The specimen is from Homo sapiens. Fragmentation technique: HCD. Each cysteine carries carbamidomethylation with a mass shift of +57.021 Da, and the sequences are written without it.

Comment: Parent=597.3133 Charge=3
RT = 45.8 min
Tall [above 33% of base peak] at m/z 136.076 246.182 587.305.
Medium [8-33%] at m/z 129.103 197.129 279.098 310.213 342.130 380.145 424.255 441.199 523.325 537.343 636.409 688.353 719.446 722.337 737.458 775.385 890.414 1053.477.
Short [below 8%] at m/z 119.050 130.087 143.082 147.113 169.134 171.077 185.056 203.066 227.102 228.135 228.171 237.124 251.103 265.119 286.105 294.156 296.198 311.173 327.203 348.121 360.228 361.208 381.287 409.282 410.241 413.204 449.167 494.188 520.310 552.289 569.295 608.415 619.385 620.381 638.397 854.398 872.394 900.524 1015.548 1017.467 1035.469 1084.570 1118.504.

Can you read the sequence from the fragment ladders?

In neutral form, the 3+ precursor at m/z 597.3133 has a mass of 1788.918 Da.

With water plus a proton (19.018) as the starting point, the y ladder from the C-terminus reads:
y1 147.113: +128.095 = K
y2 246.182: +99.069 = V
y3 361.208: +115.026 = D
y5 587.305: +226.097 = a gap that could be E + P
y6 688.353: +101.048 = T
y7 775.385: +87.032 = S
y8 890.414: +115.029 = D
y9 1053.477: +163.063 = Y
Gap between the last y ion and the whole peptide (MH+): 736.45 = an unresolved gap

The b series is read from the N-terminus and starts from a proton (1.007):
b2 197.129: +196.122 = a gap that could be P + V
b3 296.198: +99.069 = V
b4 409.282: +113.084 = L/I
b5 523.325: +114.043 = N
b6 636.409: +113.084 = L/I
b7 737.458: +101.049 = T
b8 900.524: +163.066 = Y
b9 1015.548: +115.024 = D

Partial sequence: <gap 196.122>VLNLTYDST<gap 226.097>DVK. L is written for L/I.

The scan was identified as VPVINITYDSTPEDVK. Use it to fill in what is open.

- VP: calculated 196.121, observed 196.122
- PE: calculated 226.095, observed 226.097
The whole peptide comes to 1788.915 Da, against 1788.918 measured.

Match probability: 0.99
Explained peaks: 129.103 y1-H2O, 130.087 y1-NH3, 136.076 Imm-Y, 147.113 y1, 169.134 a2, 185.056 int(DS-H2O), 197.129 b2, 203.066 int(DS), 227.102 int(PE), 228.135 int(IN), 228.171 y2-H2O, 237.124 int(TY-CO), 246.182 y2, 251.103 int(YD-CO), 265.119 int(TY), 279.098 int(YD), 294.156 y5++, 296.198 b3, 310.213 int(PVI), 327.203 int(VIN), 342.130 int(PED), 361.208 y3, 380.145 int(TYD), 381.287 a4, 409.282 b4, 424.255 int(PVIN), 441.199 int(PEDV), 523.325 b5, 537.343 int(PVINI), 569.295 y5-H2O, 587.305 y5, 608.415 a6, 619.385 b6-NH3, 636.409 b6, 688.353 y6, 719.446 b7-H2O, 737.458 b7, 775.385 y7, 872.394 y8-H2O, 890.414 y8, 900.524 b8, 1015.548 b9, 1035.469 y9-H2O, 1053.477 y9, 1084.570 b10-H2O